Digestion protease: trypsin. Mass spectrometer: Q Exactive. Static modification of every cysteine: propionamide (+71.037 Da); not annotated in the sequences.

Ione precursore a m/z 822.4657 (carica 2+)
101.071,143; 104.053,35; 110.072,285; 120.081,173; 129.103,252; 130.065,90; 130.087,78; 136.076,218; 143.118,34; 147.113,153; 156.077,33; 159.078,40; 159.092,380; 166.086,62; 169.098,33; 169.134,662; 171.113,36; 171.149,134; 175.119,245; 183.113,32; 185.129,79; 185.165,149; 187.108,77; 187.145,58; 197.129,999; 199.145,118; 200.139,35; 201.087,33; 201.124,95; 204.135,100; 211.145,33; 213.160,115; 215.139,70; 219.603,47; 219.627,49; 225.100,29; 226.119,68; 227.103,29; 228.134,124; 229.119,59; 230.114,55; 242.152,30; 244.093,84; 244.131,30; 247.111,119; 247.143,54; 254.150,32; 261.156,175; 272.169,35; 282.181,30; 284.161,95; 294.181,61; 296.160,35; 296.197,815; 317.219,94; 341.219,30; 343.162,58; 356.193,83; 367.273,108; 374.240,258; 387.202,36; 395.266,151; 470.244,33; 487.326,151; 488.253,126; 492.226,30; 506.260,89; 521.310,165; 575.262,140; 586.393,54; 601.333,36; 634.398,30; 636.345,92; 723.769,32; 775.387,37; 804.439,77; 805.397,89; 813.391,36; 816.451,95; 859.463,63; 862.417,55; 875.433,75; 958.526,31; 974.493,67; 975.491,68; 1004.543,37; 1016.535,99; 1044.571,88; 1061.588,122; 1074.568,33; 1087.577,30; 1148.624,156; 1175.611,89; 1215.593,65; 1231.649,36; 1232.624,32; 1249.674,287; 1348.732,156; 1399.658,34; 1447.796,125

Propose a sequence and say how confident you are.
{"PVVVTSGTTSEVLLNK": 0.99}

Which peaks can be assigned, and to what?
197.129,b2
296.197,b3
169.134,a2
1249.674,y12
374.240,y3
129.103,y1-H2O
261.156,y2
1148.624,y11
1348.732,y13
147.113,y1
395.266,b4
487.326,y4
185.165,VL-CO internal
171.149,VV-CO internal
1447.796,y14
228.134,LN internal
1061.588,y10
199.145,VV internal
213.160,VL internal
367.273,a4
201.124,VT internal
130.087,y1-NH3
229.119,EV internal
586.393,y5
159.078,GT internal
1231.649,y12-H2O
200.139,LN-CO internal
183.113,VT-H2O internal
341.219,LLN internal
244.131,y2-NH3

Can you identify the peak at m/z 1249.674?
You are looking at y12 at m/z 1249.674, which corresponds to the last 12 residues (TSGTTSEVLLNK), charge 1+.

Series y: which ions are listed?
y1, y2, y3, y4, y5, y10, y11, y12, y13 and y14.